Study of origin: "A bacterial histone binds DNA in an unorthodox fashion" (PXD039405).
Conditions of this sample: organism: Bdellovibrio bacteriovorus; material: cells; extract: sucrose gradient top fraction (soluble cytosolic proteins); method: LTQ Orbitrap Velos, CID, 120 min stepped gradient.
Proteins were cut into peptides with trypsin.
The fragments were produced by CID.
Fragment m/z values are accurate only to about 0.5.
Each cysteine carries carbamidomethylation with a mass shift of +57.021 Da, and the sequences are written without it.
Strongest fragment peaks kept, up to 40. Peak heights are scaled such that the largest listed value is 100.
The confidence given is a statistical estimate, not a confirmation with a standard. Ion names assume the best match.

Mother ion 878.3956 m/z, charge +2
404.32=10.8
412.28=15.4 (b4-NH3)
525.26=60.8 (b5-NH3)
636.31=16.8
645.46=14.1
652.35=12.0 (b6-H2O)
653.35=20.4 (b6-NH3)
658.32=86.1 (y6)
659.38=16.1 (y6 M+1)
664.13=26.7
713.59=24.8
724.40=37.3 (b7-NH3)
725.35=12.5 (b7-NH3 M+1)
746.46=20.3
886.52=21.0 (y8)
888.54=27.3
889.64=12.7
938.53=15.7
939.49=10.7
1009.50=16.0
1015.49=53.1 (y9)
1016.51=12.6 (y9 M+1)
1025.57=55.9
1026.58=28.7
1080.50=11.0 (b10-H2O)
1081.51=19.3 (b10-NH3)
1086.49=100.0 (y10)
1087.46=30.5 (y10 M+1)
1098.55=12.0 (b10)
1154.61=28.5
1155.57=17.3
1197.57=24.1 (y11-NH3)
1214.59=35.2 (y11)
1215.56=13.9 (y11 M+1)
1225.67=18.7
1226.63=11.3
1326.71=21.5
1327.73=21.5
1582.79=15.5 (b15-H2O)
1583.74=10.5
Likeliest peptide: QGENLQAEEVSQESAH (prob. 0.90)
Modifications: none
Elemental formula: C70H110N22O31
Calculated mass: 1754.7707 Da
Error: +3.4 ppm
Matched intensity: 60%
Bonds covered: 5 of 15
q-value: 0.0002
Organism: Bdellovibrio bacteriovorus
Measured neutral mass: 1754.777 Da